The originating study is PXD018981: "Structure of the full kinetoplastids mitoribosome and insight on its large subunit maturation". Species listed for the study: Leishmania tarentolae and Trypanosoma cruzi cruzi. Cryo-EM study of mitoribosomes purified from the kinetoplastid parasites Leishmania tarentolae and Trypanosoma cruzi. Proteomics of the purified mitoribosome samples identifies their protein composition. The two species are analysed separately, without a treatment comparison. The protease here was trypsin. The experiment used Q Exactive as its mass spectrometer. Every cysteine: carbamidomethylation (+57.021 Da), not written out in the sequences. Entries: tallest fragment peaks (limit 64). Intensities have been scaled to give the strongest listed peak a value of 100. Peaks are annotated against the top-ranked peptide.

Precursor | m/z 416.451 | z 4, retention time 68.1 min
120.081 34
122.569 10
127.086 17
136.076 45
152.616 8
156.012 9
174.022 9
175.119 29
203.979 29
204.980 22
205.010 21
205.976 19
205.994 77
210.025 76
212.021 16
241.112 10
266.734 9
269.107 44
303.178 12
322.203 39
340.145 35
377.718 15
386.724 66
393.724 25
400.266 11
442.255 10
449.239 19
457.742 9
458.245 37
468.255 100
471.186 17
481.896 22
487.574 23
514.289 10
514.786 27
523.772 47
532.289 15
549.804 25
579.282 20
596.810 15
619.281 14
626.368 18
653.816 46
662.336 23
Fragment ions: 468.255 (y7++), 386.724 (y6++), 523.772 (y8-NH3++), 653.816 (y10-NH3++), 136.076 (immonium Y), 269.107 (int. MH), 322.203 (y5++), 340.145 (b3), 175.119 (y1), 662.336 (y10++), 487.574 (y11+++), 626.368 (y5-NH3), 471.186 (b4), 377.718 (y6-H2O++), 596.810 (y9++), 532.289 (y8++), 303.178 (y2), 241.112 (int. MH-CO), 442.255 (y3-NH3)
Candidates:
1. AMHMEQYEALRQR (confidence 99%)
Mods: none
Calculated mass: 1661.7766 Da
Intensity explained: 51%
Measured neutral mass: 1661.775 Da
Order not fixed by the main ion series: A1-M2, A9-R11